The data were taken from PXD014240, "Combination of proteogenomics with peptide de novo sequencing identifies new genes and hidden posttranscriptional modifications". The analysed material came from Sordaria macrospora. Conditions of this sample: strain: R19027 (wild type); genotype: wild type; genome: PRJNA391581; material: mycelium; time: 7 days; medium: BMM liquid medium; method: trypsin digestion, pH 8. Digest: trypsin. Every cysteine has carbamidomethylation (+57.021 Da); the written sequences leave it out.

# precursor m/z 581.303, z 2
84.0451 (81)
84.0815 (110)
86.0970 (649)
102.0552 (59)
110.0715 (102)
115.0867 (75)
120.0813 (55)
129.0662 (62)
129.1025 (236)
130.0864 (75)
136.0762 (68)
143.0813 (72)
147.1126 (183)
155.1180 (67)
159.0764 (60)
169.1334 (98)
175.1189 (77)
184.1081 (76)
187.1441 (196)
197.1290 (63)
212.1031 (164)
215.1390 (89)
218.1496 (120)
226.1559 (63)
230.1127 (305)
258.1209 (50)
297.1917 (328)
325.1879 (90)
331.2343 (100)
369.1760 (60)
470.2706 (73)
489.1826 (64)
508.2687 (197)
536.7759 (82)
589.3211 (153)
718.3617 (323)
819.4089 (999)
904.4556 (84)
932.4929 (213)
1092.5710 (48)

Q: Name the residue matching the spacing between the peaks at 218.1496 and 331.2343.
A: They sit 113.0847 apart, and that matches leucine or isoleucine (L/I) (residue mass 113.0841).

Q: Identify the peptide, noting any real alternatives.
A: AGTLTEEQ(deam)LAK
P(correct): 95%

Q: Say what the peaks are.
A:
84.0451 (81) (imm. E-H2O)
84.0815 (110) (imm. K-NH3)
86.0970 (649) (imm. L/I)
102.0552 (59) (imm. E)
110.0715 (102) (unknown)
115.0867 (75) (unknown)
120.0813 (55) (unknown)
129.0662 (62) (b2)
129.1025 (236) (y1-H2O)
130.0864 (75) (y1-NH3)
136.0762 (68) (unknown)
143.0813 (72) (unknown)
147.1126 (183) (y1)
155.1180 (67) (unknown)
159.0764 (60) (int. GT)
169.1334 (98) (unknown)
175.1189 (77) (unknown)
184.1081 (76) (unknown)
187.1441 (196) (int. TL-CO)
197.1290 (63) (int. TL-H2O)
212.1031 (164) (b3-H2O)
215.1390 (89) (int. TL)
218.1496 (120) (y2)
226.1559 (63) (unknown)
230.1127 (305) (b3)
258.1209 (50) (unknown)
297.1917 (328) (unknown)
325.1879 (90) (b4-H2O)
331.2343 (100) (y3)
369.1760 (60) (unknown)
470.2706 (73) (unknown)
489.1826 (64) (int. TEEQ(deam))
508.2687 (197) (y9-H2O++)
536.7759 (82) (y10-H2O++)
589.3211 (153) (y5)
718.3617 (323) (y6)
819.4089 (999) (y7)
904.4556 (84) (unknown)
932.4929 (213) (y8)
1092.5710 (48) (unknown)

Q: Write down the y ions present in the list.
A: y1, y2, y3, y5, y6, y7 and y8.

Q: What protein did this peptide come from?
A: V-type proton ATPase subunit H (SMACR_04272, A0A8S9A232), residues 29 to 39.

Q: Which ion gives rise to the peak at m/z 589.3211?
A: m/z 589.3211 corresponds to y5, i.e. the last 5 residues (EQLAK), charge 1+.

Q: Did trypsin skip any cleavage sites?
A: Zero missed sites.